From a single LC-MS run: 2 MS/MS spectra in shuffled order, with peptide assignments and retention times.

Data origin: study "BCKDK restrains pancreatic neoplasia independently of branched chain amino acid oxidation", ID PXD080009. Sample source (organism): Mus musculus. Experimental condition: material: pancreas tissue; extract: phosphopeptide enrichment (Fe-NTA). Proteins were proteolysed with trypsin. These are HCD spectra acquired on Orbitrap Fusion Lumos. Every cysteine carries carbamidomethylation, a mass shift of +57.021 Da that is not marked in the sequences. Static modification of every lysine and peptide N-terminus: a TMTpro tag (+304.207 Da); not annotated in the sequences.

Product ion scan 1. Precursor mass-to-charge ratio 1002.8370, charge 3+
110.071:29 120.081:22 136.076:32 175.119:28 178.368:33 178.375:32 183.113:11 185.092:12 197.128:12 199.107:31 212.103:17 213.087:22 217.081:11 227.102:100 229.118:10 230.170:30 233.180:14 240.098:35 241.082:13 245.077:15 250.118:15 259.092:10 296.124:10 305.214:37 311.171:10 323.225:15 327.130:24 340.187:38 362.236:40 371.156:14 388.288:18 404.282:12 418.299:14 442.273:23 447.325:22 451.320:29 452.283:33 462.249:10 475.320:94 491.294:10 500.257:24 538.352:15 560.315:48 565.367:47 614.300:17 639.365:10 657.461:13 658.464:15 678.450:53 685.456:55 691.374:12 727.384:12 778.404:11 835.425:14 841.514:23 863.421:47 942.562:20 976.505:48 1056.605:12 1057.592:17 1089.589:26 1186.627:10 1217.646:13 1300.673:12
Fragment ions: y1 +R at 175.119, y5 at 560.315, y8 +TSD at 863.421, y9 +I at 976.505, y10 +L at 1089.589, y11 +Q at 1217.646, b1 +F at 452.283, b2 +L at 565.367, b3 +L at 678.450, b4 +Y at 841.514, b5 +T at 942.562, b6 +N[+0.9840] at 1057.592, b7 +E at 1186.627, b8 +N at 1300.673, internal-NPD at 327.130, imm F at 120.081, imm Y at 136.076, intact tag at 305.214
Likeliest peptide: FLLYTN[+0.9840]ENPDNYQLITSDASNIR - good, 90%; else FLLYTNEN[+0.9840]PDNYQLITSDASNIR - speculative, 5%
tR = 150.1 min

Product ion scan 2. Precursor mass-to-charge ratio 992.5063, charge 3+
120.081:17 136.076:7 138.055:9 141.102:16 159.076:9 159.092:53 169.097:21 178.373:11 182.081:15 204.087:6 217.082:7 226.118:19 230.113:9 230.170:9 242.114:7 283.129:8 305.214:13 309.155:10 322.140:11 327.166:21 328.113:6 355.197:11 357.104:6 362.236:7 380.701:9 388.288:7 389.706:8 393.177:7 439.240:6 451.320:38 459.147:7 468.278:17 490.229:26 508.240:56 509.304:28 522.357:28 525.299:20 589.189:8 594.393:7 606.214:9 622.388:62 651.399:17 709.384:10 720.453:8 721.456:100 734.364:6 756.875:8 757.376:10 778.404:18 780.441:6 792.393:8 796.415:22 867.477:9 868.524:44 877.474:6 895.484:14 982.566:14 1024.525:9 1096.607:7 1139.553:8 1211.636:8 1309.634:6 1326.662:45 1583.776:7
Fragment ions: y1 +Y at 182.081, y2 +T at 283.129, y5 +PAG at 508.240, b1 +G at 362.236, b2 +F at 509.304, b3 +I at 622.388, b4 +V at 721.456, b5 +F at 868.524, b6 +N at 982.566, b7 +N at 1096.607, b8 +D at 1211.636, b9 +D at 1326.662, b11 +WA at 1583.776, y3-H2O at 322.140, y4-H2O at 393.177, y5-H2O at 490.229, b9-NH3 at 1309.634, a3 at 594.393, internal-PA-CO at 141.102, internal-SA at 159.076, internal-PA at 169.097, internal-PAG at 226.118, internal-QT at 230.113, internal-PAGT at 327.166, internal-NNDD at 459.147, imm F at 120.081, imm Y at 136.076, imm W at 159.092, intact tag at 305.214
Likeliest peptide: GFIVFNNDDWALSATLQTGLPAGTY - firm, 99%
tR = 186.0 min